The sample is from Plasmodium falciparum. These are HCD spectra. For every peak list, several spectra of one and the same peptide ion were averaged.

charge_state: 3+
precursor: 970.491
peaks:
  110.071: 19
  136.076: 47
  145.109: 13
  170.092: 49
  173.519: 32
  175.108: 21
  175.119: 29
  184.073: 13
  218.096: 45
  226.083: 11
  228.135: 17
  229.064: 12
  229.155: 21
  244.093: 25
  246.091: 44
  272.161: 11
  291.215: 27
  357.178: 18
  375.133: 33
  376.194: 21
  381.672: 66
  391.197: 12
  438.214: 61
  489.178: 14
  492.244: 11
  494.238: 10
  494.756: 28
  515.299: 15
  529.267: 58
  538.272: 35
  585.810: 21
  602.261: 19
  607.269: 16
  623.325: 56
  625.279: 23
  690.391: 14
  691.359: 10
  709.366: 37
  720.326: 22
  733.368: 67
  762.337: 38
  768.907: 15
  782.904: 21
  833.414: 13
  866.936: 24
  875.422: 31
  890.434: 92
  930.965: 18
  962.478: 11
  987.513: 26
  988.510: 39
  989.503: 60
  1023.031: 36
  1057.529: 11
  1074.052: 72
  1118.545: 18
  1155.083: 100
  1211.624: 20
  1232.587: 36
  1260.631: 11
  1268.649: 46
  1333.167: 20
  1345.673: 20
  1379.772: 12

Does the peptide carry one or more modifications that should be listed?
Yes; an iTRAQ 4-plex tag on the N-terminus.

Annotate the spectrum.
y1 175.119; y3 391.197; y4 492.244; y6 720.326; y7 833.414; y8 890.434; y9 989.503; y10 1118.545; y11 1232.587; y12 1345.673; b3 494.238; b4 625.279; b5 762.337; b5++ 381.672; b6 875.422; b6++ 438.214; b7 988.510; b7++ 494.756; b8++ 538.272; b10++ 623.325; b12++ 733.368; b13++ 782.904; b4-H2O 607.269; b8-H2O 1057.529; b8-H2O++ 529.267; b9-H2O++ 585.810; int(NE-H2O) 226.083; int(LN) 228.135; int(NE) 244.093; int(LNE) 357.178; H immonium 110.071; Y immonium 136.076; intact tag 145.109

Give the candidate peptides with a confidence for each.
  [+144.1021]-DFSMHLLSLGYGVLNEVGLNNTSER, 0.99

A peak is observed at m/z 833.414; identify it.
m/z 833.414 is assigned as y7, that is, the last 7 residues (LNNTSER), charge 1+.

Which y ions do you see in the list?
y1, y3, y4, y6, y7, y8, y9, y10, y11 and y12.

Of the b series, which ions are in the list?
b3, b4, b5, b6, b7, b8, b10, b12 and b13.